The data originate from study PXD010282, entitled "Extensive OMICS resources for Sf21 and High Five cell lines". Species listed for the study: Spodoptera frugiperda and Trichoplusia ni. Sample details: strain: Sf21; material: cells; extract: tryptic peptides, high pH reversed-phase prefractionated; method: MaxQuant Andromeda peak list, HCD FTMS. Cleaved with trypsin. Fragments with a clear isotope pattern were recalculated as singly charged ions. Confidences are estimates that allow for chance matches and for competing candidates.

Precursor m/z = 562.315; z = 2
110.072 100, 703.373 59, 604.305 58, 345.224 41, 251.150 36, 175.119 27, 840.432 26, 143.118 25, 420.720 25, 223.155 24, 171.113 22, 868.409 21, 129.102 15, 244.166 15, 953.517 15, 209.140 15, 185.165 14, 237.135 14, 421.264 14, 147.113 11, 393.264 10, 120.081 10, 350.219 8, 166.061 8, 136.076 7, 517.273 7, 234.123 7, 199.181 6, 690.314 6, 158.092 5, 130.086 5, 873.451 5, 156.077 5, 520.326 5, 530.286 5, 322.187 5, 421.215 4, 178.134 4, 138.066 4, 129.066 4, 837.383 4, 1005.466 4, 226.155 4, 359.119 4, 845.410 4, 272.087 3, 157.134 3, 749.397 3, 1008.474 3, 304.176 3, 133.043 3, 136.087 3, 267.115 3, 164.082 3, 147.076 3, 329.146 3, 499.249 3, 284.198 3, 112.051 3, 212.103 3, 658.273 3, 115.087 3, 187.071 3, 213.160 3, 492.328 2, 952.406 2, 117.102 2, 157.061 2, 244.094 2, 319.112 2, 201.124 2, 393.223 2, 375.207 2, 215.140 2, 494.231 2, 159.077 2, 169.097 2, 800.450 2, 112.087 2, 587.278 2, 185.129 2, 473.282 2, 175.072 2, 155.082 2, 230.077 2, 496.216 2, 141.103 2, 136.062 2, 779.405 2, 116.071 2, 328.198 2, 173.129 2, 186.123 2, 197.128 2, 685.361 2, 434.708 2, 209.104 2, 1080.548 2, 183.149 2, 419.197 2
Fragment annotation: y1 (175.12), y3 (345.22), y5 (517.27), y6 (604.31), y7 (703.37), y8 (840.43), y8++ (420.72), y9 (953.52), b2 (171.11), b3 (284.20), b5 (520.33), b8 (779.41), y1-NH3 (158.09), y3-NH3 (328.20), y6-NH3 (587.28), y7-H2O (685.36), a2 (143.12), a5 (492.33), internal VL-CO (185.17), internal HV-CO (209.14), internal VL (213.16), internal LH-CO (223.16), internal GDG (230.08), internal HV (237.14), internal LH (251.15), internal VLH (350.22), immonium H (110.07), immonium R-NH3 (112.09)
Peptide matches:
- AVLHVSGDGLR | 99%
Mods: none | Calculated monoisotopic mass: 1122.6146 Da | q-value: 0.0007 | Order not fixed by the main ion series: A1-V2, G7-D8, G9-L10